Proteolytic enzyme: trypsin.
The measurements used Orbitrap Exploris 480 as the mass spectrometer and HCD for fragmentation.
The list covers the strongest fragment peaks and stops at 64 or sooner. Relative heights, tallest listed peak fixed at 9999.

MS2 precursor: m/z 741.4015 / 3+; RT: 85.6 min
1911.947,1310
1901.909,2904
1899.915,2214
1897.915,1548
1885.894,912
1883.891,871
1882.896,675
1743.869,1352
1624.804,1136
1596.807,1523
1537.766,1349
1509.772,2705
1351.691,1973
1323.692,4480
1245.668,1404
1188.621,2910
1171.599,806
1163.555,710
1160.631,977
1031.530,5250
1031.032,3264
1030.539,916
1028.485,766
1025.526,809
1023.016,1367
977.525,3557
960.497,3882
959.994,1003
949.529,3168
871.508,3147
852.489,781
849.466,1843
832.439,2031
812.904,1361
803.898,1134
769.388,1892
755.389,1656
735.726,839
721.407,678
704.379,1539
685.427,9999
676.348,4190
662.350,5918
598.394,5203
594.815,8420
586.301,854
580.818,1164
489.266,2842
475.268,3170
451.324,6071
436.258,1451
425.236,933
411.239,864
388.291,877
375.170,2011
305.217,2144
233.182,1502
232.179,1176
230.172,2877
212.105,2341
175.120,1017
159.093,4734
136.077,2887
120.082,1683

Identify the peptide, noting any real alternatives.
(+304.21)-MREQQPNYWSFK(+304.21), 99%

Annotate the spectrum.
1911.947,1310 [unknown]
1901.909,2904 [unknown]
1899.915,2214 [unknown]
1897.915,1548 [unknown]
1885.894,912 [unknown]
1883.891,871 [unknown]
1882.896,675 [unknown]
1743.869,1352 [unknown]
1624.804,1136 [b_10]
1596.807,1523 [a_10]
1537.766,1349 [b_9]
1509.772,2705 [a_9]
1351.691,1973 [b_8]
1323.692,4480 [a_8]
1245.668,1404 [y_7]
1188.621,2910 [b_7]
1171.599,806 [b_7-NH3]
1163.555,710 [unknown]
1160.631,977 [a_7]
1031.530,5250 [unknown]
1031.032,3264 [unknown]
1030.539,916 [unknown]
1028.485,766 [unknown]
1025.526,809 [unknown]
1023.016,1367 [unknown]
977.525,3557 [b_5]
960.497,3882 [b_5-NH3]
959.994,1003 [unknown]
949.529,3168 [a_5]
871.508,3147 [y_4]
852.489,781 [unknown]
849.466,1843 [b_4]
832.439,2031 [b_4-NH3]
812.904,1361 [b_10++]
803.898,1134 [b_10-H2O++]
769.388,1892 [b_9++]
755.389,1656 [unknown]
735.726,839 [parent-NH3+++]
721.407,678 [b_3]
704.379,1539 [b_3-NH3]
685.427,9999 [y_3]
676.348,4190 [b_8++]
662.350,5918 [unknown]
598.394,5203 [y_2]
594.815,8420 [b_7++]
586.301,854 [b_7-NH3++]
580.818,1164 [unknown]
489.266,2842 [b_5++]
475.268,3170 [unknown]
451.324,6071 [y_1]
436.258,1451 [b_1]
425.236,933 [b_4++]
411.239,864 [unknown]
388.291,877 [unknown]
375.170,2011 [internal PNY]
305.217,2144 [whole tag]
233.182,1502 [unknown]
232.179,1176 [unknown]
230.172,2877 [unknown]
212.105,2341 [internal PN]
175.120,1017 [unknown]
159.093,4734 [Imm-W]
136.077,2887 [Imm-Y]
120.082,1683 [Imm-F]

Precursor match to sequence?
The theoretical m/z is 741.3939, which gives an error of +10.2 ppm.

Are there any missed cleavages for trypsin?
n = 1; after R2.